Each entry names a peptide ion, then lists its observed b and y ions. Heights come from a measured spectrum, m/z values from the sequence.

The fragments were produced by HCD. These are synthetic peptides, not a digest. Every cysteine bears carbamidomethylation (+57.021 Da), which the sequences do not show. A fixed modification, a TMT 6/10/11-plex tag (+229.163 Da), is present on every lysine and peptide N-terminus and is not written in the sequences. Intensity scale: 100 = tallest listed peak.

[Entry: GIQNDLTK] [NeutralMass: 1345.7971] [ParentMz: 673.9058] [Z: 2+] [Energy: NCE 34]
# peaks
* 1060.620 <9> (y7)
* 971.536 <20> (b7)
* 947.536 <28> (y6)
* 870.488 <21> (b6)
* 819.477 <26> (y5)
* 757.404 <100> (b5)
* 705.434 <19> (y4)
* 642.377 <18> (b4)
* 590.407 <89> (y3)
* 528.334 <32> (b3)
* 477.323 <31> (y2)
* 400.276 <41> (b2)
* 376.276 <47> (y1)
* 287.192 <31> (b1)

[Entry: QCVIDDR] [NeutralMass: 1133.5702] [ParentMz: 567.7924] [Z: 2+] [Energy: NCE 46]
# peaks
* 845.439 <6> (b5)
* 777.356 <4> (y6)
* 730.412 <3> (b4)
* 617.325 <17> (y5)
* 518.259 <43> (b2)
* 405.173 <4> (y3)
* 358.229 <26> (b1)
* 290.146 <88> (y2)
* 175.119 <100> (y1)

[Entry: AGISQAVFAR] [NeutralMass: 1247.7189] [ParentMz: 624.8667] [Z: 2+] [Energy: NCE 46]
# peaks
* 948.526 <8> (y9)
* 891.505 <2> (y8)
* 856.509 <11> (b7)
* 778.421 <9> (y7)
* 757.441 <58> (b6)
* 691.389 <4> (y6)
* 686.403 <73> (b5)
* 563.330 <9> (y5)
* 558.345 <34> (b4)
* 492.293 <8> (y4)
* 471.313 <47> (b3)
* 393.224 <10> (y3)
* 358.229 <46> (b2)
* 346.198 <5> (y6++)
* 301.207 <29> (b1)
* 246.156 <11> (y2)
* 175.119 <100> (y1)

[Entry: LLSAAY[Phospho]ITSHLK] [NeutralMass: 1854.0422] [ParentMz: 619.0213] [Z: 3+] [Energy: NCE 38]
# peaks
* 1041.558 <10> (b7)
* 928.474 <36> (b6)
* 814.498 <24> (y5)
* 756.905 <4> (y11++)
* 713.451 <24> (y4)
* 700.363 <7> (y10++)
* 685.445 <59> (b5)
* 656.847 <3> (y9++)
* 626.419 <26> (y3)
* 621.328 <3> (y8++)
* 614.407 <26> (b4)
* 585.810 <4> (y7++)
* 543.370 <12> (b3)
* 489.360 <84> (y2)
* 464.295 <3> (y6++)
* 456.338 <19> (b2)
* 407.753 <11> (y5++)
* 376.276 <100> (y1)
* 357.229 <23> (y4++)
* 343.254 <16> (b1)
* 313.713 <44> (y3++)

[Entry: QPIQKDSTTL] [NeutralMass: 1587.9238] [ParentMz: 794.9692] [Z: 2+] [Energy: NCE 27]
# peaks
* 1231.710 <49> (y9)
* 1021.573 <5> (y7)
* 893.514 <5> (y6)
* 729.422 <37> (b9++)
* 696.424 <5> (b4)
* 678.898 <23> (b8++)
* 628.374 <11> (b7++)
* 616.358 <14> (y9++)
* 584.858 <86> (b6++)
* 568.366 <7> (b3)
* 527.345 <8> (b5++)
* 455.282 <2> (b2)
* 358.229 <100> (b1)
* 334.197 <2> (y3)

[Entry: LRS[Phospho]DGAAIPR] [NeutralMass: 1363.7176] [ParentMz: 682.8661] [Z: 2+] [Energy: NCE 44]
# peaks
* 699.378 <19> (y7)
* 584.352 <100> (y6)
* 527.330 <6> (y5)
* 499.355 <17> (b2)
* 490.742 <8> (b7++)
* 456.293 <4> (y4)
* 455.223 <17> (b6++)
* 419.705 <15> (b5++)
* 385.256 <9> (y3)
* 343.254 <40> (b1)
* 272.172 <90> (y2)
* 175.119 <90> (y1)

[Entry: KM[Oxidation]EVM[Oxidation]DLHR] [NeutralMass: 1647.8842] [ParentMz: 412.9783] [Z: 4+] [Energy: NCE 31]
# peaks
* 687.324 <13> (y5)
* 612.822 <30> (b6++)
* 555.309 <6> (b5++)
* 540.289 <55> (y4)
* 481.791 <47> (b4++)
* 432.257 <100> (b3++)
* 425.262 <35> (y3)
* 393.700 <2> (y6++)
* 367.735 <36> (b2++)
* 344.166 <6> (y5++)
* 312.178 <81> (y2)
* 294.218 <18> (b1++)
* 270.648 <5> (y4++)
* 213.135 <52> (y3++)
* 175.119 <38> (y1)
* 156.593 <20> (y2++)

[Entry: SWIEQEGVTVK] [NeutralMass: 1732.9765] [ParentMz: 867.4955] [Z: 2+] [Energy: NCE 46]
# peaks
* 1259.647 <1> (b9)
* 1158.599 <3> (b8)
* 1118.625 <2> (y8)
* 1059.531 <13> (b7)
* 1002.509 <9> (b6)
* 989.583 <2> (y7)
* 873.467 <16> (b5)
* 861.524 <4> (y6)
* 745.408 <36> (b4)
* 732.482 <11> (y5)
* 675.460 <4> (y4)
* 616.366 <38> (b3)
* 576.392 <25> (y3)
* 503.282 <87> (b2)
* 475.344 <14> (y2)
* 376.276 <49> (y1)
* 317.202 <100> (b1)

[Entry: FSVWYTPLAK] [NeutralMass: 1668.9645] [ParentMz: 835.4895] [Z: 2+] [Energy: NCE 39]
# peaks
* 1294.703 <7> (b9)
* 1293.740 <5> (y9)
* 1223.666 <5> (b8)
* 1206.708 <4> (y8)
* 1107.640 <22> (y7)
* 1013.529 <29> (b6)
* 921.561 <24> (y6)
* 912.482 <34> (b5)
* 758.497 <33> (y5)
* 749.418 <49> (b4)
* 657.450 <100> (y4)
* 563.339 <65> (b3)
* 560.397 <4> (y3)
* 464.271 <67> (b2)
* 447.313 <33> (y2)
* 377.239 <34> (b1)
* 376.276 <41> (y1)

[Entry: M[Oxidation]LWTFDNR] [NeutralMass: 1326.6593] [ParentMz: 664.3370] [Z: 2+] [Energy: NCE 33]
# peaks
* 1153.555 <1> (b7)
* 1039.512 <11> (b6)
* 951.468 <6> (y7)
* 924.485 <1> (b5)
* 838.384 <5> (y6)
* 777.417 <3> (b4)
* 676.369 <4> (b3)
* 652.305 <4> (y5)
* 551.257 <2> (y4)
* 490.290 <4> (b2)
* 404.189 <2> (y3)
* 377.206 <6> (b1)
* 289.162 <100> (y2)
* 175.119 <8> (y1)

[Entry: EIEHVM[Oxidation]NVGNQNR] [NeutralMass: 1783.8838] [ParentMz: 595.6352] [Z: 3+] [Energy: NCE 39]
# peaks
* 1047.500 <1> (y9)
* 984.502 <3> (b6)
* 948.432 <6> (y8)
* 837.467 <4> (b5)
* 801.396 <22> (y7)
* 738.398 <30> (b4)
* 687.353 <12> (y6)
* 684.843 <1> (b10++)
* 627.821 <2> (b9++)
* 601.339 <86> (b3)
* 599.310 <3> (b8++)
* 592.783 <2> (y10++)
* 588.285 <43> (y5)
* 549.776 <11> (b7++)
* 531.263 <5> (y4)
* 492.755 <15> (b6++)
* 472.297 <11> (b2)
* 419.237 <16> (b5++)
* 417.220 <3> (y3)
* 369.703 <100> (b4++)
* 359.213 <10> (b1)
* 289.162 <2> (y2)
* 175.119 <7> (y1)

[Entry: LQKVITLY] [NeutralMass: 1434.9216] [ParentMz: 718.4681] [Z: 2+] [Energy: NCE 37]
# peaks
* 1141.771 <3> (b6)
* 1093.682 <9> (y7)
* 1040.723 <7> (b5)
* 965.623 <7> (y6)
* 927.639 <11> (b4)
* 828.571 <9> (b3)
* 627.931 <31> (b7++)
* 571.389 <100> (b6++)
* 520.865 <93> (b5++)
* 471.313 <12> (b2)
* 464.323 <73> (b4++)
* 343.254 <15> (b1)
* 295.165 <4> (y2)
* 182.081 <3> (y1)